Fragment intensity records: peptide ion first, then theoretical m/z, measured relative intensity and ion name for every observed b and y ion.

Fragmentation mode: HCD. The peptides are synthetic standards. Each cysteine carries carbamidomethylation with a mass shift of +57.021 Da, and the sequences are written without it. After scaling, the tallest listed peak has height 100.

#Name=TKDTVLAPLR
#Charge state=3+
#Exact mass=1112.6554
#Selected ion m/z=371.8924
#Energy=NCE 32
175.119|37 [y(1)]; 193.132|31 [y(3)++]; 228.650|3 [y(4)++]; 230.150|8 [b(2)]; 288.203|15 [y(2)]
345.177|9 [b(3)]; 385.250|100 [y(7)++]; 385.256|100 [y(3)]; 446.225|11 [b(4)]; 456.293|58 [y(4)]
545.293|21 [b(5)]; 569.377|35 [y(5)]; 658.377|7 [b(6)]
$$$$

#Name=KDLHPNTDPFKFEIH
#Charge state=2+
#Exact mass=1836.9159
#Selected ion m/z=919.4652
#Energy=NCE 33
156.077|100 [y(1)]; 244.129|6 [b(2)]; 269.161|21 [y(2)]; 357.213|6 [b(3)]; 398.203|5 [y(3)]
494.272|54 [b(4)]; 545.272|7 [y(4)]; 591.325|1 [b(5)]; 673.367|4 [y(5)]; 785.388|2 [b(13)++]
806.416|1 [b(7)]; 820.435|1 [y(6)]; 917.488|11 [y(7)]; 921.442|17 [b(8)]
$$$$

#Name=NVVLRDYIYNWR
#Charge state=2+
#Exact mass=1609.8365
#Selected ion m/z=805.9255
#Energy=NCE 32
175.119|79 [y(1)]; 214.119|100 [b(2)]; 313.187|54 [b(3)]; 361.198|38 [y(2)]; 426.271|5 [b(4)]
430.735|2 [b(7)++]; 475.241|15 [y(3)]; 487.277|2 [b(8)++]; 582.372|20 [b(5)]; 593.294|7 [y(8)++]
638.305|29 [y(4)]; 649.836|10 [y(9)++]; 697.399|70 [b(6)]; 699.370|10 [y(10)++]; 718.870|3 [b(11)++]
748.904|4 [y(11)++]; 751.389|20 [y(5)]; 860.462|18 [b(7)]; 914.452|85 [y(6)]; 973.547|46 [b(8)]
1029.479|57 [y(7)]; 1136.610|34 [b(9)]; 1250.653|51 [b(10)]; 1298.664|1 [y(9)]; 1436.732|16 [b(11)]
$$$$

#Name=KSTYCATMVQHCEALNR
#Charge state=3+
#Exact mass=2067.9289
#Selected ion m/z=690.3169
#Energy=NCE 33
175.119|20 [y(1)]; 216.134|10 [b(2)]; 289.162|9 [y(2)]; 317.182|5 [b(3)]; 381.682|4 [y(6)++]
402.246|10 [y(3)]; 406.684|5 [b(7)++]; 450.211|49 [y(7)++]; 473.283|27 [y(4)]; 480.245|4 [b(4)]
514.241|4 [y(8)++]; 563.775|9 [y(9)++]; 602.326|38 [y(5)]; 629.295|14 [y(10)++]; 640.276|6 [b(5)]
654.297|7 [b(11)++]; 679.819|19 [y(11)++]; 711.313|8 [b(6)]; 715.337|24 [y(12)++]; 734.312|4 [b(12)++]
762.356|100 [y(6)]; 795.353|44 [y(13)++]; 798.834|5 [b(13)++]; 812.361|18 [b(7)]; 834.352|5 [b(14)++]
876.884|25 [y(14)++]; 899.415|97 [y(7)]; 927.408|26 [y(15)++]; 943.401|29 [b(8)]; 970.924|33 [y(16)++]
1027.474|60 [y(8)]; 1042.470|18 [b(9)]; 1126.542|29 [y(9)]; 1170.528|17 [b(10)]; 1257.583|14 [y(10)]
1358.630|15 [y(11)]; 1429.667|9 [y(12)]; 1589.698|4 [y(13)]
$$$$

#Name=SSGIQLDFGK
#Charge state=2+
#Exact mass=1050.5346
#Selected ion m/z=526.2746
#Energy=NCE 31
147.113|72 [y(1)]; 175.071|42 [b(2)]; 204.134|36 [y(2)]; 232.093|36 [b(3)]; 345.177|22 [b(4)]
351.203|45 [y(3)]; 410.732|47 [y(7)++]; 466.230|36 [y(4)]; 579.314|74 [y(5)]; 707.372|100 [y(6)]
820.456|29 [y(7)]; 877.478|80 [y(8)]
$$$$